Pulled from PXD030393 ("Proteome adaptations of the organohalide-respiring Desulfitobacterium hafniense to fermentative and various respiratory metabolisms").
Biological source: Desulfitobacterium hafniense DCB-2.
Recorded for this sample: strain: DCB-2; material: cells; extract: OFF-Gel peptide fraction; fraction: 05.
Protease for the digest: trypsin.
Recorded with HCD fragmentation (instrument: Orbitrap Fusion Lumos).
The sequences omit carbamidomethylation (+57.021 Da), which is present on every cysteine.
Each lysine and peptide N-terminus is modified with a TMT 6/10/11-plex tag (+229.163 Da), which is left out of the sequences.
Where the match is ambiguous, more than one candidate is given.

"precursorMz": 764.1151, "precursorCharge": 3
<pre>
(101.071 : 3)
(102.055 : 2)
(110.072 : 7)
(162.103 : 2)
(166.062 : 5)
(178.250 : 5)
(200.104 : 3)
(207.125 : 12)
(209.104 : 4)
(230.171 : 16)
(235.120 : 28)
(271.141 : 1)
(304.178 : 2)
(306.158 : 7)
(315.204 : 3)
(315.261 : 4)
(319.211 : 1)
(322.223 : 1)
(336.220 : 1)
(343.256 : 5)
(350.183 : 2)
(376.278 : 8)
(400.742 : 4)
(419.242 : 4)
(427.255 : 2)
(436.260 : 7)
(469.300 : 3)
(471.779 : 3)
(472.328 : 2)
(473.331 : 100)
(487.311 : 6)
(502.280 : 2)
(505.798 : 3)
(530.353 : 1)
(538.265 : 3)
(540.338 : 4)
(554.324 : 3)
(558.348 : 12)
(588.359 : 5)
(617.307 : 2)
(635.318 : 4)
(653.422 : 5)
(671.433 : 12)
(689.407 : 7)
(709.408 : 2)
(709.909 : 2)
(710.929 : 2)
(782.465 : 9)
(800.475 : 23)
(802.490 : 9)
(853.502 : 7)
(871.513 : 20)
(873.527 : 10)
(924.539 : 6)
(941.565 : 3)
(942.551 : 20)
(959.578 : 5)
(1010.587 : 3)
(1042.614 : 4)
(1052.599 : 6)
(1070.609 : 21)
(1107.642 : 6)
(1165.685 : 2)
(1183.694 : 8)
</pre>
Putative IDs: unassigned